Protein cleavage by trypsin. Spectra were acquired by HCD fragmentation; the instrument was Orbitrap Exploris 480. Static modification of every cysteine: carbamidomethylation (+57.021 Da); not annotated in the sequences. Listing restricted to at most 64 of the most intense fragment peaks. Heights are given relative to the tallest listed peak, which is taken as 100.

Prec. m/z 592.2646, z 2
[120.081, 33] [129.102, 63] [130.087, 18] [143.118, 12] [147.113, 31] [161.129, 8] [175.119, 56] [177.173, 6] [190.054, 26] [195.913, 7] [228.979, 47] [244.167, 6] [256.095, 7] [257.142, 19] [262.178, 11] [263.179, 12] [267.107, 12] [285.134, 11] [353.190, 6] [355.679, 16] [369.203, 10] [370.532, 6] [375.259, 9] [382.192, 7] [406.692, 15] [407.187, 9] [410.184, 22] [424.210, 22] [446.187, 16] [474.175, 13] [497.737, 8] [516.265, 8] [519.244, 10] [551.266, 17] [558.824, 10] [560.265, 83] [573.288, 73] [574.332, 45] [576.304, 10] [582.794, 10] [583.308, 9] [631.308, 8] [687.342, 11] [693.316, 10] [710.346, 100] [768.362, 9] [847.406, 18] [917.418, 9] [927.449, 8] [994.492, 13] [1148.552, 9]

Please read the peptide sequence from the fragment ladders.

Taking the precursor at m/z 592.2646 with its charge of 2+, we get a neutral mass of 1182.515 Da.

Beginning at water plus a proton (19.018), read the y ions from the C-terminus:
y1 175.119: +156.101 = R
y3 369.203: +194.084 = a mass that would fit G + H
y4 516.265: +147.062 = F
y5 573.288: +57.023 = G
y6 710.346: +137.058 = H
y7 847.406: +137.060 = H
y8 994.492: +147.086 = F
What remains between the final y ion and the whole peptide (MH+)? 189.03 = M(+15.99) with the terminal +42.01

The b-ion series, read from the N-terminus, with a start of 1.007 (one proton):
b1 190.054: +189.047 = M(+15.99) with the terminal +42.01
b3 474.175: +284.121 = a mass that would fit F + H

Combined: [Acetyl]-M[Oxidation]FHHGF{194.084}R. These steps give only the mass of each gap.

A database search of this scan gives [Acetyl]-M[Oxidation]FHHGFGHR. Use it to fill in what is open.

194.084 Da is GH, whose residues add up to 194.080.
The whole peptide comes to 1182.514 Da, against 1182.515 measured.

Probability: 99%
What each peak is:
- 120.081: imm F
- 175.119: y1
- 190.054: b1
- 257.142: int. FH-CO
- 285.134: int. FH
- 355.679: y6 2+
- 369.203: y3
- 410.184: b3-CH4SO
- 424.210: y7 2+
- 446.187: a3
- 474.175: b3
- 497.737: y8 2+
- 516.265: y4
- 560.265: parent-CH4SO 2+
- 573.288: y5
- 693.316: y6-NH3
- 710.346: y6
- 847.406: y7
- 994.492: y8